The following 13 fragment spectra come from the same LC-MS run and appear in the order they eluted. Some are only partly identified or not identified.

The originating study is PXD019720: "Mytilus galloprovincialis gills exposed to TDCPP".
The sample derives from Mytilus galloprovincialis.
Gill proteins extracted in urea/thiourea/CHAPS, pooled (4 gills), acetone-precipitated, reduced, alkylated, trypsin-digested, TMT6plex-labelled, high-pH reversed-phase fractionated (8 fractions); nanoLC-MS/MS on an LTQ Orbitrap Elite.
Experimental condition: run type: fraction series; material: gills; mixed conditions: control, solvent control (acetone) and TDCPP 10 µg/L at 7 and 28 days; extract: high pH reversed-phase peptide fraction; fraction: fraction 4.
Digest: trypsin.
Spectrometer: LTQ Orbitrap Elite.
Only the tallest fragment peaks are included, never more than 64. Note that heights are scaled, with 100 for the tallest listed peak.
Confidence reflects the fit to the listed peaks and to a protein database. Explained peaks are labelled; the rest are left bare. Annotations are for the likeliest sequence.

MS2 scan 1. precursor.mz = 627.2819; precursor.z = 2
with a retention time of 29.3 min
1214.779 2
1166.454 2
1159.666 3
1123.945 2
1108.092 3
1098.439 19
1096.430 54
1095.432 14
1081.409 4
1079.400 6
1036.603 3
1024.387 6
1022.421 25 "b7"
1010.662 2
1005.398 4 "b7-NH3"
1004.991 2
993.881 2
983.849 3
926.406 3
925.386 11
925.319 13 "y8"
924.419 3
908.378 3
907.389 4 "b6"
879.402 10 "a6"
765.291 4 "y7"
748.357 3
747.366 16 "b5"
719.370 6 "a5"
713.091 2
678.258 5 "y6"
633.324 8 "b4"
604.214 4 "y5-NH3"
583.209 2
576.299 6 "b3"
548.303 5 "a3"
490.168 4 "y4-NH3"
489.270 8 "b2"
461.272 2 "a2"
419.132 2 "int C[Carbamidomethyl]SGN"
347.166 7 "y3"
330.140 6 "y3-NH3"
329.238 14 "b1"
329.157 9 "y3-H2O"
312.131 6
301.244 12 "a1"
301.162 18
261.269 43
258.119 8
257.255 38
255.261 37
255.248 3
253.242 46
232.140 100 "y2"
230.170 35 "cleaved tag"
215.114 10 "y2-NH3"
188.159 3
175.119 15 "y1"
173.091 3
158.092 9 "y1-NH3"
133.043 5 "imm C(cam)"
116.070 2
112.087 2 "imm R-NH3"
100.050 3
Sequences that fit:
- [TMT6plex]-VC[Carbamidomethyl]SGNC[Carbamidomethyl]N[Deamidated]GR (99%)
Molecular formula: C44[13C]4H81N16[15N]O18S2
Neutral mass: 1252.549 Da

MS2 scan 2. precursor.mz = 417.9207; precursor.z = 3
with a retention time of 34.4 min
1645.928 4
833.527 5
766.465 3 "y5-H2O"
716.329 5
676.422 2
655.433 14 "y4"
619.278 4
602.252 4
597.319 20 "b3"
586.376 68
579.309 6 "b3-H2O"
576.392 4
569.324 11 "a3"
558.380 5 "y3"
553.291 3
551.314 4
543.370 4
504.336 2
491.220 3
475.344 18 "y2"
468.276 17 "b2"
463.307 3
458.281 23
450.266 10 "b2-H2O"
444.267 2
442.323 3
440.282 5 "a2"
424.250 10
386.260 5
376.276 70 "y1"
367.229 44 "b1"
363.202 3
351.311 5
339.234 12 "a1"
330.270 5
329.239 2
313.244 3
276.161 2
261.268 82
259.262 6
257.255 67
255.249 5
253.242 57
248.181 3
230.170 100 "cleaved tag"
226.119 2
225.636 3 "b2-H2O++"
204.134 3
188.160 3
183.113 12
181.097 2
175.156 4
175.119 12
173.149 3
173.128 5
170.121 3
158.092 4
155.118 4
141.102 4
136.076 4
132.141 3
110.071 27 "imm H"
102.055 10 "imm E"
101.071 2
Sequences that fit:
- [TMT6plex]-HTEPT[Dehydrated]VK[TMT6plex] (80%)
- none of these (20%)
Neutral mass: 1250.740 Da

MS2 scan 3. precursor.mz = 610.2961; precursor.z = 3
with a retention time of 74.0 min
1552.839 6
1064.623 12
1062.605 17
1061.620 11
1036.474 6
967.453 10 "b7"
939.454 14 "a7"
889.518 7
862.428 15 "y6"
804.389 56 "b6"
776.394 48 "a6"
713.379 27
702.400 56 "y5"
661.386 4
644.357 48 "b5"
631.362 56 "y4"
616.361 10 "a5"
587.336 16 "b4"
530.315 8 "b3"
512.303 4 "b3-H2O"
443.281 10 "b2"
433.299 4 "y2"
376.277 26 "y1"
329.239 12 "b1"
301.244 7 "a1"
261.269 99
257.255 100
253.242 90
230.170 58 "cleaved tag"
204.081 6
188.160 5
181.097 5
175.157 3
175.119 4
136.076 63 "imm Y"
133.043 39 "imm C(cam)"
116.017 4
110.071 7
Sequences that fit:
- [TMT6plex]-VNSGGC[Carbamidomethyl]YC[Carbamidomethyl]ADT[Dehydrated]GK[TMT6plex] (60%)
- [TMT6plex]-VNSGGC[Carbamidomethyl]YC[Carbamidomethyl]AD[Dehydrated]TGK[TMT6plex] (30%)
The doubt is over which residue is modified.
Neutral mass: 1827.866 Da

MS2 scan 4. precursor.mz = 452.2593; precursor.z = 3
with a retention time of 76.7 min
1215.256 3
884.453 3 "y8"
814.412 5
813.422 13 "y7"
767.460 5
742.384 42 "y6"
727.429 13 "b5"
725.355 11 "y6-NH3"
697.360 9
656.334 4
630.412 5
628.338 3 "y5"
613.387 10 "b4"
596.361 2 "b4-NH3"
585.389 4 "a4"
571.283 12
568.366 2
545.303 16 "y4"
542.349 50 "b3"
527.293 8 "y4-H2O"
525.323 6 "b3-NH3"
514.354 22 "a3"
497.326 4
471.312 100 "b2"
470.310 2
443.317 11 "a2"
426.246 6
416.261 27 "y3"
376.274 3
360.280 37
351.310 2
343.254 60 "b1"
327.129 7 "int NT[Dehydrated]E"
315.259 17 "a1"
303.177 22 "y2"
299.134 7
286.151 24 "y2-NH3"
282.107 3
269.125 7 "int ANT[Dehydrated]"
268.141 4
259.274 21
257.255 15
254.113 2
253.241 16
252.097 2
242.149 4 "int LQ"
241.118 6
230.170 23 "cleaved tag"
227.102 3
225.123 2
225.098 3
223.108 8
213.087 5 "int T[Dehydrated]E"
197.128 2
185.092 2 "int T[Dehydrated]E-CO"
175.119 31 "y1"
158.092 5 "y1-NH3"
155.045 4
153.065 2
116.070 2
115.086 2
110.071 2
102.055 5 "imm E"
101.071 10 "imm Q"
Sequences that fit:
- [TMT6plex]-LQAANT[Dehydrated]ELQR (90%)
Molecular formula: C55[13C]4H100N17[15N]O18
Neutral mass: 1353.756 Da

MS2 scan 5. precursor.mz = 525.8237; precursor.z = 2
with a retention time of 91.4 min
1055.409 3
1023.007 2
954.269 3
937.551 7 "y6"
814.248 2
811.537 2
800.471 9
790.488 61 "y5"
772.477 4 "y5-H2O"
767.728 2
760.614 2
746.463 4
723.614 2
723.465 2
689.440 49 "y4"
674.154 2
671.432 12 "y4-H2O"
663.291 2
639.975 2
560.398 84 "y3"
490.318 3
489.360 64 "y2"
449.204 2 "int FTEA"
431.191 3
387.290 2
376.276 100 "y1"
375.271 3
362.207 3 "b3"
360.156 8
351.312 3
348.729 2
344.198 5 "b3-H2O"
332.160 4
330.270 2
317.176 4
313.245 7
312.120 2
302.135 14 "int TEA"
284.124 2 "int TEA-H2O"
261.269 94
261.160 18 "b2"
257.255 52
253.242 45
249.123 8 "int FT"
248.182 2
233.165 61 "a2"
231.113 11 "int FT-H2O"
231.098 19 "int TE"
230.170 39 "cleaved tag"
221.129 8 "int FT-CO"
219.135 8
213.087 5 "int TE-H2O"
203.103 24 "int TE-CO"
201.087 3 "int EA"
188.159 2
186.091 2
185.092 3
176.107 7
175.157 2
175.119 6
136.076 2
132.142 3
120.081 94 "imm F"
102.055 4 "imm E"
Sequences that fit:
- LFTEALK[TMT6plex] (50%)
- IFTEAIK[TMT6plex] (50%)
Leucine and isoleucine cannot be told apart here.
Neutral mass: 1049.633 Da

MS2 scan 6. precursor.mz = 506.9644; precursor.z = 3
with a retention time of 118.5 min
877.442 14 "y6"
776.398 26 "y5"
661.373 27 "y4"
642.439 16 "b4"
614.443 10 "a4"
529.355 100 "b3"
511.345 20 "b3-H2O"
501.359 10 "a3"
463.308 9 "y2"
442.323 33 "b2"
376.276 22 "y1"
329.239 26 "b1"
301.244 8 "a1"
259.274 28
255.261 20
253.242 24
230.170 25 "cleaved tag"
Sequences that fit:
- [TMT6plex]-VISLTDDT[Dehydrated]SK[TMT6plex] (50%)
- [TMT6plex]-VISLTDD[Dehydrated]TSK[TMT6plex] (25%)
- [TMT6plex]-VISLTD[Dehydrated]DTSK[TMT6plex] (5%)
- none of these (20%)
The doubt is over which residue is modified.
Neutral mass: 1517.871 Da

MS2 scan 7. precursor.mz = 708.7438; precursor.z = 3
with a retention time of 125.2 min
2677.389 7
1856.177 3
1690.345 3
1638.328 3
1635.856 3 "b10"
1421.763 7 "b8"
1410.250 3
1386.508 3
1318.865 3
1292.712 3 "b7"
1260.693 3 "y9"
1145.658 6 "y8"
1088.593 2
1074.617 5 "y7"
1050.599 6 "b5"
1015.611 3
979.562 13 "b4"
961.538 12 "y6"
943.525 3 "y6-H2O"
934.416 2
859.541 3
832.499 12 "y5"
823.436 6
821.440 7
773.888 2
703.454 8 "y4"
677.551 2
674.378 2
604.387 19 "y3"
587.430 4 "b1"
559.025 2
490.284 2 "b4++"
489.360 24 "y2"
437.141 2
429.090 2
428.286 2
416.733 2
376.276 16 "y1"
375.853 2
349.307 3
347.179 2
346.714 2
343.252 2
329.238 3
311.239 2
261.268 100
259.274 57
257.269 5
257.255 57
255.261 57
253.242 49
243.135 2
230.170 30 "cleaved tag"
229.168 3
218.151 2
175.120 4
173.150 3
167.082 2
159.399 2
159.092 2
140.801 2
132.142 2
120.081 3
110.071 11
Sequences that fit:
- [TMT6plex]-K[TMT6plex]YNN[Deamidated]ALEEVDLK[TMT6plex] (95%)
Molecular formula: C87[13C]12H161N18[15N]3O29
Neutral mass: 2123.210 Da

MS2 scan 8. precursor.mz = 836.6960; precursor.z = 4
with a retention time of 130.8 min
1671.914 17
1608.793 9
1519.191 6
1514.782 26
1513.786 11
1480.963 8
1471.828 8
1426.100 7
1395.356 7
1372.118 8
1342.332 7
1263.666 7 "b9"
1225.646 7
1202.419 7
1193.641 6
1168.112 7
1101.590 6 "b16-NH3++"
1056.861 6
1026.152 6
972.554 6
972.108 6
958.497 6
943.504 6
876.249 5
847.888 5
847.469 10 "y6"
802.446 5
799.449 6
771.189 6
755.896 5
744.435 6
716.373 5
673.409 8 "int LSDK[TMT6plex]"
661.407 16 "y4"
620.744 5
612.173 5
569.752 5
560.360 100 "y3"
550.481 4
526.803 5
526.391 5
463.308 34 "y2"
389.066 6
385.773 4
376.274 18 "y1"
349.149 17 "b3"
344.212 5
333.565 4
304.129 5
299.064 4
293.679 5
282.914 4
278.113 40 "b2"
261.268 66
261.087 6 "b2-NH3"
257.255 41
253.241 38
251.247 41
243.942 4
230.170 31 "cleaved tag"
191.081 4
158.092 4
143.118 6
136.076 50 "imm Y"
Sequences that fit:
- YNALSDK[TMT6plex]LEQNLK[TMT6plex]GEGDYGETPSK[TMT6plex] (90%)
Molecular formula: C138[13C]12H238N33[15N]3O49
Neutral mass: 3342.755 Da

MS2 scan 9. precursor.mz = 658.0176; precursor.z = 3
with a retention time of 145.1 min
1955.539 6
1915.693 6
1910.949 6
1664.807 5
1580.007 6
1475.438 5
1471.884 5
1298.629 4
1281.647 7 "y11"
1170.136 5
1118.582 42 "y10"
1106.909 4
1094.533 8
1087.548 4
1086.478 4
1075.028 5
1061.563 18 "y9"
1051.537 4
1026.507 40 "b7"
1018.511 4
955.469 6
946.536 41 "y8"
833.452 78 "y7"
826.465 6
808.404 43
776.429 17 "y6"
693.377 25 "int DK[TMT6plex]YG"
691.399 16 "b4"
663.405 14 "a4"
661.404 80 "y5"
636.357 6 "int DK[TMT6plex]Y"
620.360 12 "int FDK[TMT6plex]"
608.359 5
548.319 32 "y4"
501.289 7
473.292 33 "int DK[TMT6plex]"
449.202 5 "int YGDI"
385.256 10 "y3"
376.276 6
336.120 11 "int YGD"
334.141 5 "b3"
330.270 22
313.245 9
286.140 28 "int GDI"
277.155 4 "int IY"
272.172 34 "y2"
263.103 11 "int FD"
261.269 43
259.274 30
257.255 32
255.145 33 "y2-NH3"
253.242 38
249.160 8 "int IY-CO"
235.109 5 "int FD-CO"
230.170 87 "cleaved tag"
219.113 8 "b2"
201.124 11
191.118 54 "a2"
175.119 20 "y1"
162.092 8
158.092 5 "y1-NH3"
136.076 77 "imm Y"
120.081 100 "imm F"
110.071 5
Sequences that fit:
- AFDK[TMT6plex]YGDIGDIYIPR (99%)
Molecular formula: C89[13C]4H139N20[15N]O26
Neutral mass: 1971.031 Da

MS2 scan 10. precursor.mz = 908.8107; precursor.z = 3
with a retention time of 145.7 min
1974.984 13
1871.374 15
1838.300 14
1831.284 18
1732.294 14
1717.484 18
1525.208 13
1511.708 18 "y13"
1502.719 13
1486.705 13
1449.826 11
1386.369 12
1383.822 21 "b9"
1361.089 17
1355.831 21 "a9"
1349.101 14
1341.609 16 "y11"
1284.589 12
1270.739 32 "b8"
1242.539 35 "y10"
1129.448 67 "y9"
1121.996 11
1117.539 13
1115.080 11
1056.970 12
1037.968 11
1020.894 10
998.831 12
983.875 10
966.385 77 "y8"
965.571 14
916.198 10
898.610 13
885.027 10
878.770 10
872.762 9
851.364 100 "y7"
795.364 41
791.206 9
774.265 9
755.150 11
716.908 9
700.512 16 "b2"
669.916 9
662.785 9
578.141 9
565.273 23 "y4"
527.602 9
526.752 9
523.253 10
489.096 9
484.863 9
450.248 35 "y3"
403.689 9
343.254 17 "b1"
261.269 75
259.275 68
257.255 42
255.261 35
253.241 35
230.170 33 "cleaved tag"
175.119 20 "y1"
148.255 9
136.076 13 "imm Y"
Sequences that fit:
- [TMT6plex]-LK[TMT6plex]PEATDGLVLYN[Deamidated]GNDDFQR (99%)
Molecular formula: C115[13C]8H192N28[15N]2O39
Neutral mass: 2723.410 Da

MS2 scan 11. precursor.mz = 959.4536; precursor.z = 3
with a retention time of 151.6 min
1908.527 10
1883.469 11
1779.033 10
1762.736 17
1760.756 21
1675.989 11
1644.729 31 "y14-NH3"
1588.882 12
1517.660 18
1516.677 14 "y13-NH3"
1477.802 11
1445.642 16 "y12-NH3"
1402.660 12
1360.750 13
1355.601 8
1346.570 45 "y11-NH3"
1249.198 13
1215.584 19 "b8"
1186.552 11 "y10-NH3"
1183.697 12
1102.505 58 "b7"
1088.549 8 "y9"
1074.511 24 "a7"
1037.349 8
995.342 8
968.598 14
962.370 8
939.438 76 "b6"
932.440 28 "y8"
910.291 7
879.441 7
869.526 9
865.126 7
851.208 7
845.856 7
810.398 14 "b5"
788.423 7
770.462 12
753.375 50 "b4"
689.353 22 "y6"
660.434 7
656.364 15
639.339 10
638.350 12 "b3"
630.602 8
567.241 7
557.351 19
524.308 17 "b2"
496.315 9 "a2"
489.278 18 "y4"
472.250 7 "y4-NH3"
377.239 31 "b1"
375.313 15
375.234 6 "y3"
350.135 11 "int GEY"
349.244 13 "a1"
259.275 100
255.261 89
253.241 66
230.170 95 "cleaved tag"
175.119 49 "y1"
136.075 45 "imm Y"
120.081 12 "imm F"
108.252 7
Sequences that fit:
- [TMT6plex]-FFNN[Deamidated]GEYIQAVC[Carbamidomethyl]DRNEAENISR (95%)
Molecular formula: C120[13C]4H187N34[15N]O42S
Neutral mass: 2875.339 Da

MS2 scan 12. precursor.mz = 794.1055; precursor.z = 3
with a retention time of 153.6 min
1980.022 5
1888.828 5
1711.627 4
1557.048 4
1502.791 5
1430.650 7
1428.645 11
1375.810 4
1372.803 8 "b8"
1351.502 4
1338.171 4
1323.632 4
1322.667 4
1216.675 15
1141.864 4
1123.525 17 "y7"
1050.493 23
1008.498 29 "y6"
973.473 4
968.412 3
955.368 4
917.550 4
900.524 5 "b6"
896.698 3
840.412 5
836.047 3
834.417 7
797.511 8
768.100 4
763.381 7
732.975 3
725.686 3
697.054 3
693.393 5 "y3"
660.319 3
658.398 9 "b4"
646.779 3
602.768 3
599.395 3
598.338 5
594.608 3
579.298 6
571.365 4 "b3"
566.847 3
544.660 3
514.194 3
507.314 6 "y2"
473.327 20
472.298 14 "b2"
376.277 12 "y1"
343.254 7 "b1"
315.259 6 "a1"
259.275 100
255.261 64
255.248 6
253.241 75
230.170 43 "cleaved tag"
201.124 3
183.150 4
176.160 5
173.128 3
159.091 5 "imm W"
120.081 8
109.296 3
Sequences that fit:
- [TMT6plex]-IEVSLEK[TMT6plex]N[Deamidated]GEEWMK[TMT6plex] (90%)
Molecular formula: C98[13C]12H177N20[15N]3O32S
Neutral mass: 2379.295 Da

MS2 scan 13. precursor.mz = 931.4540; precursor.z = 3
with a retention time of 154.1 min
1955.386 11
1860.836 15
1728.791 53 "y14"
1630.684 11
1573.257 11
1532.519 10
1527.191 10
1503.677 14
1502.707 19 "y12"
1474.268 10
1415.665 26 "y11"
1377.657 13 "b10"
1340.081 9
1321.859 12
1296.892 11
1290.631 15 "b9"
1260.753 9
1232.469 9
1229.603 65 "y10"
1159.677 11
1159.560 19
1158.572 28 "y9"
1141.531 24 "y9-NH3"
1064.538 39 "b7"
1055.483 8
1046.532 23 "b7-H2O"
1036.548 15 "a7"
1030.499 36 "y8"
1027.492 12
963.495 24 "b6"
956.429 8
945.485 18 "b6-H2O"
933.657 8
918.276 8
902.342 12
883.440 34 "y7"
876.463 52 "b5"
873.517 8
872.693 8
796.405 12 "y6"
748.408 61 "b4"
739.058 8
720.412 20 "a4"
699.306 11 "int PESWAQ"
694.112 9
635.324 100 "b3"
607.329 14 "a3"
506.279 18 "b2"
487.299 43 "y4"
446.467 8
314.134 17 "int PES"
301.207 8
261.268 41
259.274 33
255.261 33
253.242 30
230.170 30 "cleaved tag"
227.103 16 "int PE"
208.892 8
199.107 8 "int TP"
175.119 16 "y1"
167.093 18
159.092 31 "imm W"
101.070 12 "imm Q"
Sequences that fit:
- [TMT6plex]-FEEIQSTPESWAQFSH[Carbamidomethyl]DNVVR (70%)
- none of these (30%)
Neutral mass: 2791.340 Da